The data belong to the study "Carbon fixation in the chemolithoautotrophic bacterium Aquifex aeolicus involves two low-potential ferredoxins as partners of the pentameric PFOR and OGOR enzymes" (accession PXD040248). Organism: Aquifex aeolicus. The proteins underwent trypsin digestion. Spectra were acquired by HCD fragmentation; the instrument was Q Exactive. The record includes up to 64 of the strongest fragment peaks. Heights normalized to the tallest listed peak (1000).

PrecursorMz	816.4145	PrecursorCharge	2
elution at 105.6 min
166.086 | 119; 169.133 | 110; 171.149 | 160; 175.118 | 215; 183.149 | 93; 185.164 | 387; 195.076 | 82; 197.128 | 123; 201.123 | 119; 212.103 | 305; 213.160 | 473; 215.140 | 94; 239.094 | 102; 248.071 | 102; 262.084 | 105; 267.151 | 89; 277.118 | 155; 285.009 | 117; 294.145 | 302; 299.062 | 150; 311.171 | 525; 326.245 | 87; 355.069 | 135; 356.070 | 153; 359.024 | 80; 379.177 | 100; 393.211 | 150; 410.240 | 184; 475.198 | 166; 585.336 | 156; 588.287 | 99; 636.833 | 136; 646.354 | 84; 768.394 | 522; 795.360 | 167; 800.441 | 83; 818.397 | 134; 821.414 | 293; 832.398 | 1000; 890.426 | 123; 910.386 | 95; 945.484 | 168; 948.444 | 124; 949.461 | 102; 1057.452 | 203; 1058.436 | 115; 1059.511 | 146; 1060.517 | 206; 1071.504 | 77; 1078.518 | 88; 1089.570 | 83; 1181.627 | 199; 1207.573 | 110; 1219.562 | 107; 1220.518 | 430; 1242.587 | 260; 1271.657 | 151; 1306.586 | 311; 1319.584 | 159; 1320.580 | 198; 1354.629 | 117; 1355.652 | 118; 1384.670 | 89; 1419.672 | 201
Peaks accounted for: 175.118 is y1, 185.164 is a2, 213.160 is b2, 326.245 is b3, 379.177 is y3, 475.198 is ISC[+57.0215]N internal, 800.441 is b7, 832.398 is y7, 945.484 is y8, 1059.511 is y9, 1219.562 is y10, 1242.587 is y11-CH4SO, 1306.586 is y11, 1419.672 is y12
Peptide: LVISC[+57.0215]NLPVQEGM[+15.9949]R (0.99)
Mass error: -1.6 ppm | Bonds covered: 8 of 13